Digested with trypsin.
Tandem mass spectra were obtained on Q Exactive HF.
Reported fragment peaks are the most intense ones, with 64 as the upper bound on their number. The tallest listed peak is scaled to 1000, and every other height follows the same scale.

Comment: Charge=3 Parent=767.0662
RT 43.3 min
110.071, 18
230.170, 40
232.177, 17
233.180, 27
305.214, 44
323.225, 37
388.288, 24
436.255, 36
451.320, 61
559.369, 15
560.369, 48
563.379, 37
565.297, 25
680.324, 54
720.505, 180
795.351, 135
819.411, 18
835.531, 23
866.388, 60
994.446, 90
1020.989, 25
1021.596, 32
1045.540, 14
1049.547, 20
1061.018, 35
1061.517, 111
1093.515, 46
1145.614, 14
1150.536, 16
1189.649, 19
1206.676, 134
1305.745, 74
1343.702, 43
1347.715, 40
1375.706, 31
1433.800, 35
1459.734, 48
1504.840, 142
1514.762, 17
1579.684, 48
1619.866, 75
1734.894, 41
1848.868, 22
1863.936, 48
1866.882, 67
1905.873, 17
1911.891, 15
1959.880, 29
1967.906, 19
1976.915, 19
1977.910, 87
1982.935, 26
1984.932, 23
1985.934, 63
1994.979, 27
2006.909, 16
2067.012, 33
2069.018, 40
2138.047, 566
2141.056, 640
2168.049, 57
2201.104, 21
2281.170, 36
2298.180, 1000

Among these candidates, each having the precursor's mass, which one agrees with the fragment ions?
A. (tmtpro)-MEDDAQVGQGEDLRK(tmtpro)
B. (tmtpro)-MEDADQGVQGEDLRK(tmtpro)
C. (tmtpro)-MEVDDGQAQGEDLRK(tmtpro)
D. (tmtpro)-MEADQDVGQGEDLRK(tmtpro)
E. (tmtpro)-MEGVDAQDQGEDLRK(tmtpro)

A: (tmtpro)-MEDDAQVGQGEDLRK(tmtpro). b and y ions matched: 21 for A, 17 for B, 11 for C, 15 for D and 11 for E.

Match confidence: firm
Labelled peaks: 305.214 = tag ion, 436.255 = b1, 451.320 = y1, 565.297 = b2, 680.324 = b3, 720.505 = y3, 795.351 = b4, 835.531 = y4, 866.388 = b5, 994.446 = b6, 1021.596 = y6, 1093.515 = b7, 1150.536 = b8, 1189.649 = y8-NH3, 1206.676 = y8, 1305.745 = y9, 1433.800 = y10, 1504.840 = y11, 1579.684 = b12, 1619.866 = y12, 1734.894 = y13, 1848.868 = b14, 1863.936 = y14